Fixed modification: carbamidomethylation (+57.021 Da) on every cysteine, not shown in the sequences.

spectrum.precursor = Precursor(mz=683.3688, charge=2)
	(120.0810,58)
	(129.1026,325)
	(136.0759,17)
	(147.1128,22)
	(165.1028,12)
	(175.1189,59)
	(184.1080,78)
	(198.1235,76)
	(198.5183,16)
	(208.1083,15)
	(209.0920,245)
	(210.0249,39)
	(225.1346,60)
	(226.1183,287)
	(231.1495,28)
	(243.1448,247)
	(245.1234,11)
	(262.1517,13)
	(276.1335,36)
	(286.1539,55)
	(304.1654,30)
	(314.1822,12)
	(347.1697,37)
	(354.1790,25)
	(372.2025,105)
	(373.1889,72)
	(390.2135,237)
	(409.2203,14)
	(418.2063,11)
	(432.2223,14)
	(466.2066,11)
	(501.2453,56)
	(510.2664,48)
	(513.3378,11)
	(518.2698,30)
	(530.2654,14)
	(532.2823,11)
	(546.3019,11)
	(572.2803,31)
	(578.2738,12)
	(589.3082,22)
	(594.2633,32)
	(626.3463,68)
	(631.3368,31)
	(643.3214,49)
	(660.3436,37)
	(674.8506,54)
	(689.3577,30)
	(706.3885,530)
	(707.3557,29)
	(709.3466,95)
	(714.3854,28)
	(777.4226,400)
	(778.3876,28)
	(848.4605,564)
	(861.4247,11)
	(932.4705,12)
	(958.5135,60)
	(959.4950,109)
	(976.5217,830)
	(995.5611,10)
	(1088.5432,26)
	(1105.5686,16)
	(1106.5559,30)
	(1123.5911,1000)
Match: NKFQAAPVTFSR
Probability: 0.99
Molecular formula: C62H96N18O17
Theoretical neutral mass: 1364.7201 Da
Mass error: +2.2 ppm
Intensity explained: 79%
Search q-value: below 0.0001
Protein match: Arginine biosynthesis bifunctional protein ArgJ, mitochondrial (SMACR_03990, A0A8S8ZZZ4)
Protein positions: 94-105
Organism: Sordaria macrospora
Measured neutral mass: 1364.723 Da
Stretches of unproven order: P7-V8
Ion assignments:
imm(F)	120.0810
y1	175.1189
b2-18	225.1346
b2-17	226.1183
b2	243.1448
y2-17	245.1234
y2	262.1517
internal FQ	276.1335
internal FQA	347.1697
b3-18	372.2025
b3-17	373.1889
b3	390.2135
y3	409.2203
internal FQAA	418.2063
b4-17	501.2453
y4	510.2664
b4	518.2698
b5-17	572.2803
b5	589.3082
y11^2+	626.3463
b6-17	643.3214
b6	660.3436
precursor-17^2+	674.8506
y6-17	689.3577
y6	706.3885
y7	777.4226
y8	848.4605
y9-18	958.5135
y9-17	959.4950
y9	976.5217
y10-18	1105.5686
y10-17	1106.5559
y10	1123.5911

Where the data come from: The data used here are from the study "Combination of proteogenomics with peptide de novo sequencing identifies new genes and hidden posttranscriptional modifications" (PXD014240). The specimen is from Sordaria macrospora. Sample conditions: strain: R19027 (wild type); genotype: wild type; genome: PRJNA391581; material: mycelium; time: 7 days; medium: BMM liquid medium; method: trypsin digestion, pH 8. Protease for the digest: trypsin.